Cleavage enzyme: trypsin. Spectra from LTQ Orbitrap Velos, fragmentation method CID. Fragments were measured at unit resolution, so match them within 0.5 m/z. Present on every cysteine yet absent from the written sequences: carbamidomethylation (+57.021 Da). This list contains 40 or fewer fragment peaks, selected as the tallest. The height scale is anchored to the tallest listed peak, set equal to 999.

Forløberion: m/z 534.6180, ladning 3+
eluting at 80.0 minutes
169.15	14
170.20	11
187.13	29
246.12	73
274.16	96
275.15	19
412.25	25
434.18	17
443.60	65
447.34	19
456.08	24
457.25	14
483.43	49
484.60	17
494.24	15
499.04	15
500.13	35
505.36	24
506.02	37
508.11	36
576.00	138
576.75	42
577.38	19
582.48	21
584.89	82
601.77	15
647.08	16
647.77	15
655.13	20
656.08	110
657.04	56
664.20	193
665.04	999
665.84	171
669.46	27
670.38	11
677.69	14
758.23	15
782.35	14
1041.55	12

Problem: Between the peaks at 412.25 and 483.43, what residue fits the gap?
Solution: For a gap of 71.18, the match is alanine (A), with residue mass 71.04.

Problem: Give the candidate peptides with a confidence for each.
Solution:
- SWCQEELSVAVK[+4.0251]R[+6.0201]: 99%

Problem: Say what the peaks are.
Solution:
412.25: y3 +VK[+4.0251]R[+6.0201]
483.43: y4 +A
582.48: y5 +V
669.46: y6 +S
584.89: y10++
665.04: y11++ +C
443.60: y11+++
274.16: b2 +SW
434.18: b3 +C
576.00: y10-H2O++
656.08: y11-H2O++
246.12: a2
484.60: y4 iso1
670.38: y6 iso1